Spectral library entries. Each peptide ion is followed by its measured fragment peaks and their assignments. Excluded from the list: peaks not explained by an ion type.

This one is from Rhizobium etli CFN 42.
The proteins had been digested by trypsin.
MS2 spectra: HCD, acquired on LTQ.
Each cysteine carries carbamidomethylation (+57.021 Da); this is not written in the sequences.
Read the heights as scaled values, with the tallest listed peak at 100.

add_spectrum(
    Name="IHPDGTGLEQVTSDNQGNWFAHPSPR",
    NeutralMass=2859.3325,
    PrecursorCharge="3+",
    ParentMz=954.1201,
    peakList={
    110.072: (24, "H immonium"),
    175.119: (13, "y1"),
    223.156: (23, "a2"),
    251.151: (100, "b2"),
    272.172: (7, "y2"),
    456.257: (67, "y4"),
    541.266: (4, "int. PDGTGL"),
    593.317: (24, "y5"),
    664.354: (14, "y6"),
    798.360: (7, "y14-NH3^2"),
    811.425: (15, "y7"),
    870.737: (9, "y24^3"),
    916.422: (4, "y25^3"),
    920.450: (6, "b9"),
    997.508: (4, "y8"),
    1035.475: (3, "y18^2"),
    1147.587: (3, "b11"),
    1168.566: (9, "y10"),
    1199.568: (7, "y22^2"),
    1200.060: (13, "y22^2+i"),
    1297.097: (18, "y24-NH3^2"),
    1305.604: (63, "y24^2"),
    1713.773: (9, "y15")
}
)
ID confidence: firm, 99%